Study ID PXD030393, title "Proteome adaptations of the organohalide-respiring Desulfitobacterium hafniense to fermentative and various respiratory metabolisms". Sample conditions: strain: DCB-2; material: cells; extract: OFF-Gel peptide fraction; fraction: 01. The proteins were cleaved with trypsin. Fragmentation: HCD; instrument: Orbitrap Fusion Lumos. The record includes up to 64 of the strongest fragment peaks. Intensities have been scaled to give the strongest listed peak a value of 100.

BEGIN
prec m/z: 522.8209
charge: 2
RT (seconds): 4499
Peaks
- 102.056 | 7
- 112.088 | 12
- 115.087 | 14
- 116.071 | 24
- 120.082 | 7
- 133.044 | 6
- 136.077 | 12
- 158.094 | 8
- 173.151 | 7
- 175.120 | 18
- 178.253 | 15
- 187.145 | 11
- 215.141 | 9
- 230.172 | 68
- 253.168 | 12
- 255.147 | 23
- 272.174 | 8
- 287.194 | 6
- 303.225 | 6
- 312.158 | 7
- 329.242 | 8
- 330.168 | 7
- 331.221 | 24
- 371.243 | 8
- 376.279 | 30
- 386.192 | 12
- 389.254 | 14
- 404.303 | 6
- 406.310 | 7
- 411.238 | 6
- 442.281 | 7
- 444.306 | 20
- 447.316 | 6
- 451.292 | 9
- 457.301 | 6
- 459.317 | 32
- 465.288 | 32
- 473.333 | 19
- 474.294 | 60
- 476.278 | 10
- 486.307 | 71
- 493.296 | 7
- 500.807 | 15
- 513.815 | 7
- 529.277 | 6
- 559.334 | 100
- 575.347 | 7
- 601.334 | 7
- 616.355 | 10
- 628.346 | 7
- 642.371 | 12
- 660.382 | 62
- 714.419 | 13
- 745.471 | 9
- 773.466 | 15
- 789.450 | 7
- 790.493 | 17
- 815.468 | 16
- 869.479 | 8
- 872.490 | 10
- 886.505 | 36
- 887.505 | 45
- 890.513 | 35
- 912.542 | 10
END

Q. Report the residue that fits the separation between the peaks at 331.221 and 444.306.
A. The two peaks differ by 113.085; this matches leucine or isoleucine (L/I), residue mass 113.084.

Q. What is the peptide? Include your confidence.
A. (tmt)-TLDTLRP
Match probability: 0.99

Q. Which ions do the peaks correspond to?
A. 112.088 [Imm-R-NH3], 116.071 [y1+], 230.172 [tag ion], 255.147 [y2-NH3+], 272.174 [y2+], 303.225 [a1+], 312.158 [int. LDT-H2O], 330.168 [int. LDT], 331.221 [b1+], 371.243 [int. TLR], 444.306 [b2+], 465.288 [b6++], 486.307 [y4+], 513.815 [p-H2O++], 559.334 [b3+], 601.334 [y5+], 642.371 [b4-H2O+], 660.382 [b4+], 714.419 [y6+], 745.471 [a5+], 773.466 [b5+], 912.542 [b6-NH3+]